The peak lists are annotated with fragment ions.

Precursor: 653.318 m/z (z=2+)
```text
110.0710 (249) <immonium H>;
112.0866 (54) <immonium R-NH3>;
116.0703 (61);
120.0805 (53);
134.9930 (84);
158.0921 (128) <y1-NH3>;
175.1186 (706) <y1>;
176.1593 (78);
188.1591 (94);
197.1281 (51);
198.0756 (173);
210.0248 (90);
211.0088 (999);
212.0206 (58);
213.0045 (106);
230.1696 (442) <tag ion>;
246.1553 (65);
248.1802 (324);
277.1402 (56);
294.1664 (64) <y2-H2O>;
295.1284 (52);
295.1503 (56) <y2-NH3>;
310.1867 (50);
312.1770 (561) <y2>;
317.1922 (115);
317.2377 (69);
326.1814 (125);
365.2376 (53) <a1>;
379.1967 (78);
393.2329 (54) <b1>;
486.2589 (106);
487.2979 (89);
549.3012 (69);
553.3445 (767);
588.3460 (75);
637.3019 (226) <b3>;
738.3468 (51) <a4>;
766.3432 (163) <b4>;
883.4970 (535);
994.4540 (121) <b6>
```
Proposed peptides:
#1 (tmt)-YEDEIN(deam)HR, 0.99
Mods: a TMT 6/10/11-plex tag on the N-terminus and deamidation on N6 | Formula: C53[13C]4H85N14[15N]O20 | Protein: Keratin, type II cytoskeletal 7 (KRT7, P08729) | Location: 180-187 | Species: Homo sapiens | Measured neutral mass: 1304.621 Da

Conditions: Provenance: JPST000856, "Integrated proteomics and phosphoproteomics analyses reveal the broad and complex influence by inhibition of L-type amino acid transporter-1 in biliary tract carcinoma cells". The sample was taken from Homo sapiens. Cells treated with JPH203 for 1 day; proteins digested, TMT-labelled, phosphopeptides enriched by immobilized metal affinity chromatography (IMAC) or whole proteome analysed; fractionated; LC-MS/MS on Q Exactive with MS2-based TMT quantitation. Sample details: strain: KKU-213; material: biliary tract cancer cells; extract: whole proteome. Digestion: trypsin. MS/MS acquired on Q Exactive.